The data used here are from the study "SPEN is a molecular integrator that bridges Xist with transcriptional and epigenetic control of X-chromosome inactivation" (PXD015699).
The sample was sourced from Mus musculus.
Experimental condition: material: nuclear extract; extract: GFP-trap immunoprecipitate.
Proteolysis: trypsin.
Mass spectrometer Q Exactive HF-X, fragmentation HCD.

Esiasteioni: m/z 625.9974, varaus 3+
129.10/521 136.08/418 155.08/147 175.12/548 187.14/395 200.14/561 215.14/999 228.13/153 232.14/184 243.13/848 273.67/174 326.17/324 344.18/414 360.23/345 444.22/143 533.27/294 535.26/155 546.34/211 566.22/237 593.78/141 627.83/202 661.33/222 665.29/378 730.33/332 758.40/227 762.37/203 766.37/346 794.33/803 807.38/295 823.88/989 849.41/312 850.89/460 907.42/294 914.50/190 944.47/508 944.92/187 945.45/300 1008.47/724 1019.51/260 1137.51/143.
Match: KESLTQAVGLSTQAEGTR (99%)
Modified residues: none | Formula: C77H134N24O30 | Calculated mass: 1874.9698 Da | Precursor error: +0.3 ppm | Explained intensity: 17% | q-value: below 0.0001 | Taxon: Mus musculus | Residues the ladder does not order: K1-A7, A14-T17
Fragment annotation: 175.12 -> y1, 849.41 -> y8, 533.27 -> y5, 1019.51 -> y10, 758.40 -> b7, 661.33 -> y6, 762.37 -> y7, 914.50 -> b9, 228.13 -> int(AVG), 444.22 -> y4-H2O